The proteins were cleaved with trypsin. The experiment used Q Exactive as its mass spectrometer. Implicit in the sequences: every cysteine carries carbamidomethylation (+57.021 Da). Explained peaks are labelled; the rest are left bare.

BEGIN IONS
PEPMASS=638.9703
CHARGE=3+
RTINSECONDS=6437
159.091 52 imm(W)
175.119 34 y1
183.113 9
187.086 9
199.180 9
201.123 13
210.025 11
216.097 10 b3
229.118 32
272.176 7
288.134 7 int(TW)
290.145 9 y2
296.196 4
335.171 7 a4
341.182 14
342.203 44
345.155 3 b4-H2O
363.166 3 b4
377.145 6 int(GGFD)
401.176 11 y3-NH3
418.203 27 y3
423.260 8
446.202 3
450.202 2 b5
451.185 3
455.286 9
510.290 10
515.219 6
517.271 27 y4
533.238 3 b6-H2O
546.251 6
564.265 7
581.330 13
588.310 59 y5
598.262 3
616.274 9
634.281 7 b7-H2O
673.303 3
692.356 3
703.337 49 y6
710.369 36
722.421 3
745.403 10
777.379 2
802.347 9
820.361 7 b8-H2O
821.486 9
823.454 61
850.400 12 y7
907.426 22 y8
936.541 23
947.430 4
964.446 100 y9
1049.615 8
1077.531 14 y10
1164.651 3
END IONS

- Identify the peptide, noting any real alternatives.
  TGGFSTTWIGGFDAVQDR
Reliability: 0.99

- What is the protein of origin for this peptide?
  Serum lectin isoform 1 precursor isoform X1 (ssl-2, A0ABM3E246), residues 109 to 126 (other genes whose proteins hold it: 5).